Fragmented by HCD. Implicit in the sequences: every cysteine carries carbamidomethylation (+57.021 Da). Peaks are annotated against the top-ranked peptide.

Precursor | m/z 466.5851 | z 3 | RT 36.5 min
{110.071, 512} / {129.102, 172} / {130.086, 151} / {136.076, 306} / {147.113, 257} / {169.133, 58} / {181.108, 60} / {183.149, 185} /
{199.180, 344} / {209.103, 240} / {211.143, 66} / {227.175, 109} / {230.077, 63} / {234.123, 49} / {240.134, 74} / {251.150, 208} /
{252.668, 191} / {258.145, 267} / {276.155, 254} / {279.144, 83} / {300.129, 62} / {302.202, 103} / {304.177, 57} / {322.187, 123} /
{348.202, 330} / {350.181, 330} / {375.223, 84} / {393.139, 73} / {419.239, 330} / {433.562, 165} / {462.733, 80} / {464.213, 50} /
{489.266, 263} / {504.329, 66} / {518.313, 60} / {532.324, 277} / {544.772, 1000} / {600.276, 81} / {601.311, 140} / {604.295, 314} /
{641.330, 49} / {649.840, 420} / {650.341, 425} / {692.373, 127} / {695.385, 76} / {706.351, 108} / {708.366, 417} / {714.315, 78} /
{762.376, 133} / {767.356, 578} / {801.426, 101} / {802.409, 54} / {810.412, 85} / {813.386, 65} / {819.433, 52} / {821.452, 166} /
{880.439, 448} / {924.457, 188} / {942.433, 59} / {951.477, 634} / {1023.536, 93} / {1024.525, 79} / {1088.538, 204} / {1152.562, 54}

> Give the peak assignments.
mz,ion
110.071,imm H
129.102,y1-H2O
130.086,y1-NH3
136.076,imm Y
147.113,y1
169.133,a2
181.108,HA-CO internal
183.149,PL-CO internal
209.103,HA internal
211.143,PL internal
230.077,DN internal
251.150,LH internal
258.145,y2-H2O
276.155,y2
322.187,LHA internal
348.202,PLH internal
375.223,y3
393.139,YDN internal
419.239,PLHA internal
433.562,y11+++
489.266,y4
518.313,b5
532.324,PLHAL internal
544.772,y9++
601.311,y10++
604.295,y5
641.330,y11-NH3++
649.840,y11++
650.341,y11++ iso1
695.385,PLHALY internal
767.356,y6
880.439,y7
951.477,y8
1088.538,y9

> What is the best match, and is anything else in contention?
* VPLHALYDNVEK [very high]